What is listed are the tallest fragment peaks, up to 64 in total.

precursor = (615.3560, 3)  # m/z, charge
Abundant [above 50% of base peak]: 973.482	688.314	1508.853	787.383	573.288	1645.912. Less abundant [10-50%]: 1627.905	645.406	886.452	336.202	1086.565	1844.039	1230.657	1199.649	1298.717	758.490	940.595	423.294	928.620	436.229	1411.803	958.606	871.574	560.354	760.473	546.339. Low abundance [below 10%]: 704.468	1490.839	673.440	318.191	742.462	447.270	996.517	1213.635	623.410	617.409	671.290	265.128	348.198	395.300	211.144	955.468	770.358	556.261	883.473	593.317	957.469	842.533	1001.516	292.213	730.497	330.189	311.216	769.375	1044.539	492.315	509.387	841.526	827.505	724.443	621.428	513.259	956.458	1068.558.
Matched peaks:
- int PL, 211.144
- b3-H2O, 318.191
- b3, 336.202
- int PLVL, 423.294
- y3, 436.229
- int VHPL, 447.270
- b5, 546.339
- y4-NH3, 556.261
- y4, 573.288
- a6, 617.409
- int PLVLLS, 623.410
- b6, 645.406
- y5-NH3, 671.290
- y5, 688.314
- a7, 730.497
- b7, 758.490
- y6-H2O, 769.375
- y6-NH3, 770.358
- y6, 787.383
- b8, 871.574
- y7, 886.452
- b9-H2O, 940.595
- y8-H2O, 955.468
- y8-NH3, 956.458
- b9, 958.606
- y8, 973.482
- y9-H2O, 1068.558
- y9, 1086.565
- y10, 1199.649
- y11, 1298.717
- y12, 1411.803
- y13-H2O, 1490.839
- y13, 1508.853
- y14-H2O, 1627.905
- y14, 1645.912
- prec, 1844.039
Putative peptide: VVHPLVLLSVVDHFNR (prob. 99%)
Cleavages seen: 12 of 15 | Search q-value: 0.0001 | Protein: 26S proteasome non-ATPase regulatory subunit 7 (Psmd7, P26516) | Location: 10-25 | Species: Mus musculus | Termini: one end was not made by the enzyme

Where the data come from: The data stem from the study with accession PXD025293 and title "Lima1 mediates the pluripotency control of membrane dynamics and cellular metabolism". Sample: Mus musculus. Sample conditions: treatment: proximity-dependent biotinylation of Lima1 interactors; extract: anti-biotin antibody enrichment of biotinylated peptides. Proteins were cut into peptides with trypsin. For these measurements the instrument was timsTOF Pro. Charge deconvolution was applied to those fragments whose charge was readable.